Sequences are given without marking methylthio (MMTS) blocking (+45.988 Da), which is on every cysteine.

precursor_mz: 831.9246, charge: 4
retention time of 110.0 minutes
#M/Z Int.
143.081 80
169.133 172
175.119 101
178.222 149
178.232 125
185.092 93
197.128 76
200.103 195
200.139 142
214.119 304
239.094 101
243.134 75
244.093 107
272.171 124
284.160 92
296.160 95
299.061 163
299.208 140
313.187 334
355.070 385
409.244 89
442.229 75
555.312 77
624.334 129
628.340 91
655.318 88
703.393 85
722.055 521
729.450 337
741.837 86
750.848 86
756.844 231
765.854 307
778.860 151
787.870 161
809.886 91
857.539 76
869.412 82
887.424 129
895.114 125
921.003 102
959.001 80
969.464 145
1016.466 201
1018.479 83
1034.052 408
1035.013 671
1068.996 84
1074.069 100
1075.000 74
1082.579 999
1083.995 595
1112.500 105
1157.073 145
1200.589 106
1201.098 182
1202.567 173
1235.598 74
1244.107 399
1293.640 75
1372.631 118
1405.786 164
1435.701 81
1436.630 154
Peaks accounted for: {"internal PV-CO": 169.133, "internal SP": 185.092, "internal PV": 197.128, "b2": 200.103, "internal LE": 243.134, "internal SPV": 284.160, "b3-NH3": 296.160, "b3": 313.187, "b4-NH3": 409.244, "b5": 555.312, "b6-H2O": 624.334, "y13++": 703.393, "y20+++": 722.055, "y7": 729.450, "y8": 857.539, "y25+++": 895.114, "y17++": 921.003, "y19++": 1034.052, "y20-NH3++": 1074.069, "y20++": 1082.579, "y21++": 1157.073, "y22++": 1200.589, "y22++ isotope": 1201.098, "y23-NH3++": 1235.598, "y23++": 1244.107, "y24++": 1293.640, "y13": 1405.786}
Peptide call: QAILESPVSSCPPELANHPDAQHKPGTILTK, 90%
Mods: only the fixed ones
Precursor error: +1.5 ppm
Cleavages seen: 14 of 30
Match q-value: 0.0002
Residues the ladder does not order: Q1-A2, L4-E5, P13-E14, L15-H18, P19-H23, P25-K31

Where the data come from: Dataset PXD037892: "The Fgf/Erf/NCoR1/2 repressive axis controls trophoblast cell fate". The sample material stems from Mus musculus. Experimental condition: strain: TSGFP trophoblast stem cell line; material: trophoblast stem cells; genotype: Tbl1x-3xFlag overexpression; treatment: PD0325901; dose: 3 µM; extract: anti-FLAG co-immunoprecipitation of nuclear extract, on-bead digest; method: Orbitrap Fusion Lumos. The digesting enzyme was trypsin. Ions fragmented via HCD.